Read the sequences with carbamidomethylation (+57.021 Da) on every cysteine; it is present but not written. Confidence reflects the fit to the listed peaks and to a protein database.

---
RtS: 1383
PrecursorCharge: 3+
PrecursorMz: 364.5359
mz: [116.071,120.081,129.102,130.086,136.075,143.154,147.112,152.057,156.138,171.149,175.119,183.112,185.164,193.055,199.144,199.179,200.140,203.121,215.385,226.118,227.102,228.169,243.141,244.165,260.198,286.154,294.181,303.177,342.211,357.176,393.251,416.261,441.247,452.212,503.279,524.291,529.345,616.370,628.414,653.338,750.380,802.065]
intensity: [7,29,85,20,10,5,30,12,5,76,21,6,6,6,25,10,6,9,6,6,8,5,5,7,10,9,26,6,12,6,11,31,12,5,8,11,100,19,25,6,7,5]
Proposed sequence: VKNPEMVFK, 0.99
Theoretical neutral mass: 1090.5845 Da
Mass error: +1.3 ppm
Intensity explained: 34%
Bonds covered: 7 of 8
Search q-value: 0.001
Precursor neutral mass: 1090.586 Da
Fragment matches:
m/z 147.112: y_1
m/z 294.181: y_2
m/z 393.251: y_3
m/z 524.291: y_4
m/z 653.338: y_5
m/z 750.380: y_6
m/z 228.169: b_2
m/z 342.211: b_3
m/z 129.102: y_1-H2O
m/z 130.086: y_1-NH3
m/z 120.081: Imm-F

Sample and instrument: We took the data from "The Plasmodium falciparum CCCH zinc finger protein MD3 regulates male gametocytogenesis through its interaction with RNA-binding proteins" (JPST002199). Recorded for this sample: organism: Plasmodium falciparum. The protein sample was treated with trypsin for digestion. Fragmentation | HCD.